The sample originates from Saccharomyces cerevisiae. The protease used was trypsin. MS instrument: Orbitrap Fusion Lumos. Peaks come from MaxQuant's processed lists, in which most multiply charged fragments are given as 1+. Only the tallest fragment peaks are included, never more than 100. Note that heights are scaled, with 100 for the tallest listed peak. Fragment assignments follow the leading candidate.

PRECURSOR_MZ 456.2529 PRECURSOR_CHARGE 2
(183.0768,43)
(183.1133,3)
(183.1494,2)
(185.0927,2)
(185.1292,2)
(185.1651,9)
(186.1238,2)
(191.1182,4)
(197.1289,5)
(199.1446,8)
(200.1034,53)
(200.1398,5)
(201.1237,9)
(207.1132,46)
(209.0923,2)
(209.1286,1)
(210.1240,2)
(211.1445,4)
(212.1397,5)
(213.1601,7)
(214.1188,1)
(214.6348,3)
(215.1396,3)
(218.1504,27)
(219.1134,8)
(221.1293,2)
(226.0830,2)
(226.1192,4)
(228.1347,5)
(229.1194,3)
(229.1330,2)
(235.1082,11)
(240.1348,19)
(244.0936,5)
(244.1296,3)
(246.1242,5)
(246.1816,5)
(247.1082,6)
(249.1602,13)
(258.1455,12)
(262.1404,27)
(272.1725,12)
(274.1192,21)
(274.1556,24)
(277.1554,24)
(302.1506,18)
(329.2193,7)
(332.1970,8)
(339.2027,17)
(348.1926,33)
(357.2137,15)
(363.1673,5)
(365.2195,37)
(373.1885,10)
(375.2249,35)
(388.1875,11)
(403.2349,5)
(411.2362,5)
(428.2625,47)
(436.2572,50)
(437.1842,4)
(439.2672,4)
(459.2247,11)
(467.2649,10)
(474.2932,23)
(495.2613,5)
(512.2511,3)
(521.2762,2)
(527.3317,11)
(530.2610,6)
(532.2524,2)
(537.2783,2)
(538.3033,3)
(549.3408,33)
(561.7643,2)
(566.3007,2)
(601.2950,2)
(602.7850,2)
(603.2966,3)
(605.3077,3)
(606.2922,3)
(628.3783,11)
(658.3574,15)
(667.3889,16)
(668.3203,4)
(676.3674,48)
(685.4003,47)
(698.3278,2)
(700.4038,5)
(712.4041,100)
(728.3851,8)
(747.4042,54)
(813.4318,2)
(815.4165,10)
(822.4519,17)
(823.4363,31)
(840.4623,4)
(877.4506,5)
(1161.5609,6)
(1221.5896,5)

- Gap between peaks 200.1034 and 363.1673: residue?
  It works out to 163.0639, which fits tyrosine (Y) (residue mass 163.0633).

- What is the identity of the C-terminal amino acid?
  Lysine, symbol K.

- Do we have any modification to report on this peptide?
  No modifications to list.

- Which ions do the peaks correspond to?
  y2 +AK = 218.15, y3 +F = 365.22, y4 +A = 436.26, y5 +L = 549.34, y6 +Y = 712.40, y7 +Q = 840.46, b2 +AQ = 200.10, b3 +Y = 363.17, y2-H2O = 200.14, y2-NH3 = 201.12, y3-NH3 = 348.19, y7-NH3 = 823.44, b2-NH3 = 183.08, b4-NH3 = 459.22, b5-NH3 = 530.26, LA internal = 185.13, AF-CO internal = 191.12, AF internal = 219.11, YL-CO internal = 249.16, YL internal = 277.16, LAF internal = 332.20, LAFA internal = 403.23, YLAF internal = 495.26

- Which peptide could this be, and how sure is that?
  1. AQYLAFAK (confidence 99%)